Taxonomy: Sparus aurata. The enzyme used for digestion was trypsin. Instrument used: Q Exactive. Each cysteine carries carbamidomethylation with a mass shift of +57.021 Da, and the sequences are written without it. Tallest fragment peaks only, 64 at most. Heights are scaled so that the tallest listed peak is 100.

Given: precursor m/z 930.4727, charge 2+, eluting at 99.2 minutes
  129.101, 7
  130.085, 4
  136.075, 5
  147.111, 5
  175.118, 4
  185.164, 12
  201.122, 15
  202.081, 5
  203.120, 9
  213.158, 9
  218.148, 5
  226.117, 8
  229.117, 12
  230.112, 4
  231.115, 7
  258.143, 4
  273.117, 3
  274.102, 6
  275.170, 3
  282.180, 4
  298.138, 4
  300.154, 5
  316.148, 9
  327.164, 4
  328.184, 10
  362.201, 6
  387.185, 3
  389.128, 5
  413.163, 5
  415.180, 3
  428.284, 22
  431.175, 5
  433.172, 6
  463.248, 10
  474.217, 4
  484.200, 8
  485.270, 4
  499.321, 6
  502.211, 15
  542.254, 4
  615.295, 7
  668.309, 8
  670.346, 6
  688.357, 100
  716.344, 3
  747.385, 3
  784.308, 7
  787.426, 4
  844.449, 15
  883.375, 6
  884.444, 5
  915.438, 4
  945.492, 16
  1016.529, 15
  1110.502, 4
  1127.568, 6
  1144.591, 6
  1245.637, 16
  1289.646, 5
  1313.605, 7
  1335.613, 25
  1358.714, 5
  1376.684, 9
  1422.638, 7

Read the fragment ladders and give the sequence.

A neutral mass of 1858.931 Da follows from the precursor at m/z 930.4727 with charge 2+.

In the y series, reading runs from the C-terminus and begins at water plus a proton (19.018):
y1 147.111: +128.093 = K
y2 275.170: +128.059 = Q
y3 362.201: +87.031 = S
y4 463.248: +101.047 = T
y6 688.357: +225.109 = maybe P + Q; order not shown
y7 787.426: +99.069 = V
y8 844.449: +57.023 = G
y9 945.492: +101.043 = T
y10 1016.529: +71.037 = A
y11 1144.591: +128.062 = Q
y12 1245.637: +101.046 = T
y13 1358.714: +113.077 = L/I
From the last y ion to the intact peptide (MH+): 501.22 = a gap (residues unknown)

b fragments, read from the N-terminus, starting with one proton (1.007):
b2 229.117: +228.110 = maybe D + L/I, or E + V, or M + P; order not shown
b3 316.148: +87.031 = S
b4 431.175: +115.027 = D
b5 502.211: +71.036 = A
b6 615.295: +113.084 = L/I
b7 716.344: +101.049 = T
b9 915.438: +199.094 = maybe A + Q; order not shown

The steps fix [228.110 Da]SDALTQATGV[225.109 Da]TSQK, where a mass stands for residues that they leave open. I and L are not distinguished.

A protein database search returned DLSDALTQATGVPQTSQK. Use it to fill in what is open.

DL accounts for the 228.110 gap (calc. 228.111).
PQ accounts for the 225.109 gap (calc. 225.111).
Whole peptide: calculated 1858.927 Da, measured 1858.931.

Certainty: confident
Peak annotations:
129.101,y1-H2O
130.085,y1-NH3
147.111,y1
201.122,a2
226.117,internal PQ
229.117,b2
230.112,internal TQ
258.143,y2-NH3
274.102,internal SDA
275.170,y2
298.138,b3-H2O
300.154,internal DAL
316.148,b3
327.164,internal PQT
362.201,y3
387.185,internal LSDA
413.163,b4-H2O
431.175,b4
463.248,y4
474.217,a5
484.200,b5-H2O
502.211,b5
542.254,internal PQTSQ
615.295,b6
670.346,y6-H2O
688.357,y6
716.344,b7
787.426,y7
844.449,y8
915.438,b9
945.492,y9
1016.529,y10
1127.568,y11-NH3
1144.591,y11
1245.637,y12
1358.714,y13